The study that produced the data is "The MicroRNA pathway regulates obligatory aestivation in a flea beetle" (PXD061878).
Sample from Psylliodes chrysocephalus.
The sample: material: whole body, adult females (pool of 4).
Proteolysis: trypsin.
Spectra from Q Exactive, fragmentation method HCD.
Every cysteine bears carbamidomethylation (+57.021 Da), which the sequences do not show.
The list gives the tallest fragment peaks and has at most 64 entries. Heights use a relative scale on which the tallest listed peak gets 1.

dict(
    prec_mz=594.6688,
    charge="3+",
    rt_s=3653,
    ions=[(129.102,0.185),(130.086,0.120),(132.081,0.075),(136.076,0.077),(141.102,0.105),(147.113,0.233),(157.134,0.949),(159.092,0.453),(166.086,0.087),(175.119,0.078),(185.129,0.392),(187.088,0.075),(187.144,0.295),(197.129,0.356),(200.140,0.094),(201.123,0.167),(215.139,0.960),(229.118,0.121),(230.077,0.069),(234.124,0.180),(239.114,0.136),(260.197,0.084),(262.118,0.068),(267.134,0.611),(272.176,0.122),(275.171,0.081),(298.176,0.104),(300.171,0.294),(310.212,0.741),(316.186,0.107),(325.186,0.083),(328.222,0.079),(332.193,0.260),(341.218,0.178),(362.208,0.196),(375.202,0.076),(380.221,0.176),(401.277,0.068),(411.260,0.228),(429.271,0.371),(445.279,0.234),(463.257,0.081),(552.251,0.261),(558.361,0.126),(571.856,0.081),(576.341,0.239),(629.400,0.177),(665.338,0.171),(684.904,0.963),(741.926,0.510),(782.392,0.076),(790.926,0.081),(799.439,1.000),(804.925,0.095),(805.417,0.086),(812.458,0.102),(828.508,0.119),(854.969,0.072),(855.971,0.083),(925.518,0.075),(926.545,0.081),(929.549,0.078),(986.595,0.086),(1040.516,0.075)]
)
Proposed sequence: ALDNPERPFLAILGGAK
Posterior probability: 0.99
Next best: nothing close
Elemental formula: C81H132N22O23
Mass error: +0.6 ppm
Protein: Phosphoglycerate kinase (PSYICH_LOCUS11783, A0A9P0D9P9)
Position in protein: 227-243
Precursor neutral mass: 1780.985 Da
Order not fixed by the main ion series: A1-L2, P5-E6, P8-F9, G15-A16
What each peak is:
y1-H2O	129.102
y1-NH3	130.086
y1	147.113
a2	157.134
b2	185.129
y2-H2O	200.140
y2-NH3	201.123
y3	275.171
y4	332.193
int(ILGG)	341.218
y5	445.279
y6	558.361
y11^2	571.856
y7	629.400
y13^2	684.904
y14^2	741.926
y15-NH3^2	790.926
y15^2	799.439
y10	986.595
b9	1040.516